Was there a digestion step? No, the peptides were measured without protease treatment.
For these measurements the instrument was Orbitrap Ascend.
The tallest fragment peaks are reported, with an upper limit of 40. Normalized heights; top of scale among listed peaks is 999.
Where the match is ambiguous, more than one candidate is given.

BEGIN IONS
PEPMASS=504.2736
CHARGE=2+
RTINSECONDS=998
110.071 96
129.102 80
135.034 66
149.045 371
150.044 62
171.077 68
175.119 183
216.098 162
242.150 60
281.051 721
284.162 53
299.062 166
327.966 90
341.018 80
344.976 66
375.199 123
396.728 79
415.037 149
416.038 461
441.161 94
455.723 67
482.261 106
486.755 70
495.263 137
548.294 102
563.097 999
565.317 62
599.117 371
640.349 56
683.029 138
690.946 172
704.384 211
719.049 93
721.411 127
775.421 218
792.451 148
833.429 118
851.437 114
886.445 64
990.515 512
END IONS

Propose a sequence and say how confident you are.
NTAGVYARR (near certain)

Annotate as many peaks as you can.
175.119 = y1, 216.098 = b2, 396.728 = y7²⁺, 495.263 = parent-H2O²⁺, 548.294 = y4-NH3, 565.317 = y4, 704.384 = y6-NH3, 721.411 = y6, 775.421 = y7-NH3, 792.451 = y7, 833.429 = b8

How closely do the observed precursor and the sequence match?
The calculated m/z comes out at 504.2727, for an error of +1.8 ppm.